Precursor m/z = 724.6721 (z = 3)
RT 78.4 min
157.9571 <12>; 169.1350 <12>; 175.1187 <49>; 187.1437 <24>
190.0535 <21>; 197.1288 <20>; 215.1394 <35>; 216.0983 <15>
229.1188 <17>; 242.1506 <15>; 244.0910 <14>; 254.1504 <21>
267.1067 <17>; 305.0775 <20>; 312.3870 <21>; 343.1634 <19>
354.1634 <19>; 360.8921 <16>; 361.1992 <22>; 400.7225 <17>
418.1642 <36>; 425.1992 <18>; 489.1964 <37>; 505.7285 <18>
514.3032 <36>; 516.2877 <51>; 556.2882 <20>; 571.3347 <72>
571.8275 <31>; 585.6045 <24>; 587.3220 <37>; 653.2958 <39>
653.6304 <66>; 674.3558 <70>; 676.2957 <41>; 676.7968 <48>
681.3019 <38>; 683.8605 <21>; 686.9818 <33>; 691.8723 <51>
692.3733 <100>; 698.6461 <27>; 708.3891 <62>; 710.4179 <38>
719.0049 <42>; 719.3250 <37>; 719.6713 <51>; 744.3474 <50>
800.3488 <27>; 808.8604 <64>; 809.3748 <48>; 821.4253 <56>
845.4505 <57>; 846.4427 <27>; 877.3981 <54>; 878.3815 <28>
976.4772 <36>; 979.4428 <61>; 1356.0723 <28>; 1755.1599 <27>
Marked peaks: 175.12 y1, 187.14 a2, 197.13 b2-18, 215.14 b2, 216.10 int SAG, 254.15 b3-18, 343.16 b6^2, 516.29 y5, 556.29 b5, 587.32 y6, 653.30 y18^3, 653.63 y18^3 isotope, 674.36 y7, 676.30 b12^2, 676.80 b12^2 isotope, 686.98 y19^3, 719.00 prec-17^3, 744.35 y14^2, 800.35 y15-17^2, 808.86 y15^2, 821.43 y8, 877.40 y16^2, 979.44 y18^2
Putative peptide: LTGFHETSNINDFSAGVANR with a sodium ion in place of a proton (+21.982 Da) (unlocalised) 0.40
Precursor neutral mass: 2170.994 Da

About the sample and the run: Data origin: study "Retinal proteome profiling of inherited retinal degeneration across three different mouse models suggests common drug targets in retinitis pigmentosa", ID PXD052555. Organism of origin: Mus musculus. The sample: material: retina; genotype: Pde6b rd10 homozygous; health: retinitis pigmentosa model; time: postnatal day 38; setting: dark rearing to postnatal day 28, then cyclic light rearing for 9 days; sex: female. The protease used was trypsin. Acquisition details: instrument Q Exactive, fragmentation HCD.